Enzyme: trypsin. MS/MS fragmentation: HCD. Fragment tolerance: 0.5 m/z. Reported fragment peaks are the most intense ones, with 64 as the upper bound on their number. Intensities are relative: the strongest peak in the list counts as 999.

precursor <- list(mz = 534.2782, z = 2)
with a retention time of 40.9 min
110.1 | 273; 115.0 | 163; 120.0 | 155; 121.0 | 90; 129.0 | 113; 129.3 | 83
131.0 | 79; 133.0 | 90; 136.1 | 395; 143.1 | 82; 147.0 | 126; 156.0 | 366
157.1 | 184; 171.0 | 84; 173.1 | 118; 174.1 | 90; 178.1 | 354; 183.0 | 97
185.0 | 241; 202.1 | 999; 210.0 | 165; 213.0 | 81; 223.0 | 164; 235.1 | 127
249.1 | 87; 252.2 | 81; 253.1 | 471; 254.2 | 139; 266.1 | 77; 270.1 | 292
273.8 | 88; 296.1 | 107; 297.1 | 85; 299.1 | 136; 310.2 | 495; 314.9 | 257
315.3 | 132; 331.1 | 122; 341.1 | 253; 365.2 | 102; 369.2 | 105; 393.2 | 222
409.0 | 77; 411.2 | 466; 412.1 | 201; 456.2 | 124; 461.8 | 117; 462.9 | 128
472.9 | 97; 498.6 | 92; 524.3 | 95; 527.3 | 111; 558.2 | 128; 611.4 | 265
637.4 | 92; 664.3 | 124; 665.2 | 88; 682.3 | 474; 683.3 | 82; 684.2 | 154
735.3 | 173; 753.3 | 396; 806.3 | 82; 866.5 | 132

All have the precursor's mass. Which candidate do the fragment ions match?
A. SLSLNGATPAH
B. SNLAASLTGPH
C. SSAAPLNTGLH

Which one? B, SNLAASLTGPH. Counting the matched b and y ions gives 2 for A, 11 for B and 3 for C.

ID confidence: 99%
Annotation: {"imm(H)": 110.1, "y1": 156.0, "b2-NH3": 185.0, "b2": 202.1, "y2-H2O": 235.1, "y2": 253.1, "y3": 310.2, "b3": 315.3, "b4-NH3": 369.2, "y4": 411.2, "y5": 524.3, "y6": 611.4, "y7": 682.3, "y7 M+1": 683.3, "y8": 753.3, "y9": 866.5}